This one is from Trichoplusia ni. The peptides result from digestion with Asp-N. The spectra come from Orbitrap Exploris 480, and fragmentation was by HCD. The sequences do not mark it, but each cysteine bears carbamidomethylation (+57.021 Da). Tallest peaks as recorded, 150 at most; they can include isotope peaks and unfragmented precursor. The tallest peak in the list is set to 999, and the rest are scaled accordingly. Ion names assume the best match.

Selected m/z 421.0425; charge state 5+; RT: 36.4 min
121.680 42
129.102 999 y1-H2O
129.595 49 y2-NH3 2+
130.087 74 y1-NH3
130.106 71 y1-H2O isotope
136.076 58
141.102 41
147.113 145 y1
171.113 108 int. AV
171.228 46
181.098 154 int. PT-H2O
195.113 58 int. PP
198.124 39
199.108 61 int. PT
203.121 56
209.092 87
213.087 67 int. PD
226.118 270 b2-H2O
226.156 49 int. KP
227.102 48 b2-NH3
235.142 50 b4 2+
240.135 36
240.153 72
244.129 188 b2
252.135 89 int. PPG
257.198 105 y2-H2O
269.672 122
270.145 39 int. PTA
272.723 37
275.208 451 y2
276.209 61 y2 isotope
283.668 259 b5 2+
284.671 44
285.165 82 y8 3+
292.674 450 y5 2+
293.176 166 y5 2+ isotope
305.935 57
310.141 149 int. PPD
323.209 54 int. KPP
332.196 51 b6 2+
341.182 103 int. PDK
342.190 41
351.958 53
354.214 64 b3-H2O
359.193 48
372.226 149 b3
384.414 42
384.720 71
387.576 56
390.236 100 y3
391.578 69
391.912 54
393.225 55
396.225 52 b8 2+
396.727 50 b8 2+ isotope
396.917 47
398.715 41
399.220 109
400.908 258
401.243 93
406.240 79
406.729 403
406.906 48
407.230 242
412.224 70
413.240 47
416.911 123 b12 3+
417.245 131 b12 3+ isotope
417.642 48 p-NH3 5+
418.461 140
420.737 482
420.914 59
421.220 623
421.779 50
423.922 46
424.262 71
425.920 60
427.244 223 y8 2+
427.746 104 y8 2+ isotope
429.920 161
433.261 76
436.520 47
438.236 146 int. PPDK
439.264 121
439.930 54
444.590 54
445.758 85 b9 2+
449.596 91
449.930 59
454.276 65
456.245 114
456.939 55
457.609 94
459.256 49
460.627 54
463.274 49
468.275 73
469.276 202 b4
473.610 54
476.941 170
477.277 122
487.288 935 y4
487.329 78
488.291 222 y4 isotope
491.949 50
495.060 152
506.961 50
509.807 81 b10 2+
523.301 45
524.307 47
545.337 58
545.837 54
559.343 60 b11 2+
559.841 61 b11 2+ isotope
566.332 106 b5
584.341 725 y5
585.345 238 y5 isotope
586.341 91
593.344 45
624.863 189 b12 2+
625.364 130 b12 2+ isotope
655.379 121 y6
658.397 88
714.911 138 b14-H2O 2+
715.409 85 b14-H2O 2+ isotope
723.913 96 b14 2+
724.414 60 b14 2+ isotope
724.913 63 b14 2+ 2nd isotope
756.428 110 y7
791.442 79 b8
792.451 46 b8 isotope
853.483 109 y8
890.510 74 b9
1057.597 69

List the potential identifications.
DKKPPPGAVKVMPTAPPDKK
Conf.: 99%